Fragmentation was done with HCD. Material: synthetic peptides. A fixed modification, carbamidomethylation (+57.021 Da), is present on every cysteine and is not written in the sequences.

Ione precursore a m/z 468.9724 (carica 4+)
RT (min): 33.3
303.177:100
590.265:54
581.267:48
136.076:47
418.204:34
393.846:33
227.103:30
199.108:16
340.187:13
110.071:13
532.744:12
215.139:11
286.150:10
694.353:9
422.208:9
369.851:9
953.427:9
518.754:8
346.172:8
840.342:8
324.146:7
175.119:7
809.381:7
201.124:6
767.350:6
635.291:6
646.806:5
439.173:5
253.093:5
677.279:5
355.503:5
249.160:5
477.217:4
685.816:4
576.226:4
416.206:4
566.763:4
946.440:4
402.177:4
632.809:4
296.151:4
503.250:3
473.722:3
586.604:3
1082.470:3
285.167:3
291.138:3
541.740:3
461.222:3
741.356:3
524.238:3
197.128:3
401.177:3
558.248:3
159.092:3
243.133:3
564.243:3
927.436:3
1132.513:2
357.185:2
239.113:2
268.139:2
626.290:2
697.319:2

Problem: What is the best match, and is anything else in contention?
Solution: PEIYTHWHDLYDQR
Estimated probability: 0.99

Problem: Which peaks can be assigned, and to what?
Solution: 175.119 [y1], 303.177 [y2], 418.204 [y3], 581.267 [y4], 291.138 [y4^2+], 694.353 [y5], 809.381 [y6], 946.440 [y7], 473.722 [y7^2+], 1132.513 [y8], 566.763 [y8^2+], 635.291 [y9^2+], 685.816 [y10^2+], 767.350 [y11^2+], 227.103 [b2], 340.187 [b3], 503.250 [b4], 741.356 [b6], 927.436 [b7], 355.503 [b8^3+], 590.265 [b9^2+], 393.846 [b9^3+], 646.806 [b10^2+], 524.238 [b12^3+], 285.167 [y2-H2O], 286.150 [y2-NH3], 401.177 [y3-NH3], 564.243 [y4-NH3], 558.248 [y8-NH3^2+], 626.290 [y9-H2O^2+], 199.108 [a2], 215.139 [internal-EI-CO], 239.113 [internal-TH], 243.133 [internal-EI], 253.093 [internal-HD], 296.151 [internal-HW-CO], 324.146 [internal-HW], 402.177 [internal-YTH], 439.173 [internal-WHD], 110.071 [imm. H], 136.076 [imm. Y], 159.092 [imm. W]